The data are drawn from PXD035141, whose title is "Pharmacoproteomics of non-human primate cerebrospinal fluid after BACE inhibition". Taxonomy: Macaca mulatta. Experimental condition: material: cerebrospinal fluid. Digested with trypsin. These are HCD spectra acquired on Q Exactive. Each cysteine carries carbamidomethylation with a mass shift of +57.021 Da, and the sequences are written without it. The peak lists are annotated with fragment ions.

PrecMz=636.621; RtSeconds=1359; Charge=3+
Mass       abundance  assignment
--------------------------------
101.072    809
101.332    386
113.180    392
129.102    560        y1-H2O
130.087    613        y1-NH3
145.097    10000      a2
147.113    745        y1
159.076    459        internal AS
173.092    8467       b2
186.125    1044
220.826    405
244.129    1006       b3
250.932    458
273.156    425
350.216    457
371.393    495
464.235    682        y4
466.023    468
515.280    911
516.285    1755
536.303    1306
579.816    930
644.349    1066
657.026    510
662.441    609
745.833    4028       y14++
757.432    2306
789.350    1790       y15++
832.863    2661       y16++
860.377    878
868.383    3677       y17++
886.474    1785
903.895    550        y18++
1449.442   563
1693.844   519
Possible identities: {"TAASSPLSDHSSSSESTEK": 0.90}
Mods: none
Monoisotopic mass: 1906.8392 Da
Share of listed intensity explained: 66%
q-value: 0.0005